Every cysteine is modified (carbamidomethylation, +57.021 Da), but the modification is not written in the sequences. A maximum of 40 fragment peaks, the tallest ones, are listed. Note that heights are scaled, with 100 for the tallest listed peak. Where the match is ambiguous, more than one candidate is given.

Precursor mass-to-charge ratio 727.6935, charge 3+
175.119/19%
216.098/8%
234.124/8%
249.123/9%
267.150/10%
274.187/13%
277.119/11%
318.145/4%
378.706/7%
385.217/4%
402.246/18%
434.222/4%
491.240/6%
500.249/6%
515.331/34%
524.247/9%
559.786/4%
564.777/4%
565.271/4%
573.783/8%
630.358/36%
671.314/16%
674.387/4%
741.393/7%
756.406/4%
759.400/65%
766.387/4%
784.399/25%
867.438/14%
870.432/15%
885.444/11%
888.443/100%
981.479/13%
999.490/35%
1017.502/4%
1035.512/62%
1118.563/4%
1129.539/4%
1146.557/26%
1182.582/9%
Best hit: GTLHDFLTNFFEEDLQVR
Estimated confidence: high
Other possibilities: none found
Modifications: none
Formula: C99H145N25O31
Explained intensity: 94%
Cleavages seen: 13 of 17
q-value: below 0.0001
Source protein: Phenylalanine--tRNA ligase alpha subunit (pheS, Q7N3Q0)
Location: 225-242
Species: Photorhabdus laumondii
Order taken from the database: G1-D5
Explained peaks:
* 175.119 = y1
* 274.187 = y2
* 402.246 = y3
* 515.331 = y4
* 630.358 = y5
* 759.400 = y6
* 888.443 = y7
* 1035.512 = y8
* 1182.582 = y9
* 524.247 = b5
* 671.314 = b6
* 784.399 = b7
* 885.444 = b8
* 999.490 = b9
* 500.249 = b9^2+
* 1146.557 = b10
* 573.783 = b10^2+
* 385.217 = y3-17
* 741.393 = y6-18
* 870.432 = y7-18
* 1017.502 = y8-18
* 766.387 = b7-18
* 867.438 = b8-18
* 434.222 = b8-18^2+
* 981.479 = b9-18
* 491.240 = b9-18^2+
* 1129.539 = b10-17
* 564.777 = b10-18^2+
* 565.271 = b10-17^2+
* 756.406 = a7
* 1118.563 = a10
* 216.098 = internal-TN
* 249.123 = internal-FE-28
* 277.119 = internal-FE

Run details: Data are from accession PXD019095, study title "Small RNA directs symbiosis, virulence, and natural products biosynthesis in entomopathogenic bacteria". The specimen is from Photorhabdus laumondii. Proteolysis: trypsin. Recorded on Q Exactive.